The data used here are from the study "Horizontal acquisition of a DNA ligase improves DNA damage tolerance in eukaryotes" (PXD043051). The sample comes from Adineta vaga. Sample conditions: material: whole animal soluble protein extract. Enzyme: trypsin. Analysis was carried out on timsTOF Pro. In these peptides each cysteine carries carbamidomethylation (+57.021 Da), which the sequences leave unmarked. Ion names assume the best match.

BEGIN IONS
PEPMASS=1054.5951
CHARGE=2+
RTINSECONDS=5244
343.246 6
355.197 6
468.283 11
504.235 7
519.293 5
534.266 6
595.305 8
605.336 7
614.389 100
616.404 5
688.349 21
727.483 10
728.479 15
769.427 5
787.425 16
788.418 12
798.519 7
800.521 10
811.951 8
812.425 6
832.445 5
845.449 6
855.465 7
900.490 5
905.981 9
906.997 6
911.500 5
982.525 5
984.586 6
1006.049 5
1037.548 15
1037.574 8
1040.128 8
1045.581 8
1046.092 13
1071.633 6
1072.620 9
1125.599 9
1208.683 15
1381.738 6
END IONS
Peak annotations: internal-PSLG at 355.197, b5-H2O at 468.283, b10^2+ at 519.293, y6 at 614.389, b7 at 688.349, y7 at 727.483, b8 at 787.425, y8 at 798.519, y15^2+ at 811.951, y16^2+ at 855.465, b9 at 900.490, y17^2+ at 905.981, y9 at 984.586, b10 at 1037.574, precursor-H2O^2+ at 1045.581, precursor-NH3^2+ at 1046.092, y10 at 1071.633, y11 at 1208.683, b13 at 1381.738
Suggested sequence: ALITSSDVLHSWALPSLGLK 0.99
PTMs: none
Calculated monoisotopic mass: 2107.1677 Da
Precursor error: +3.7 ppm
Intensity explained: 62%
Backbone bonds with an ion: 11 of 19
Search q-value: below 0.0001
From protein: Cytochrome c oxidase subunit 2 (COX2, J7KCM5)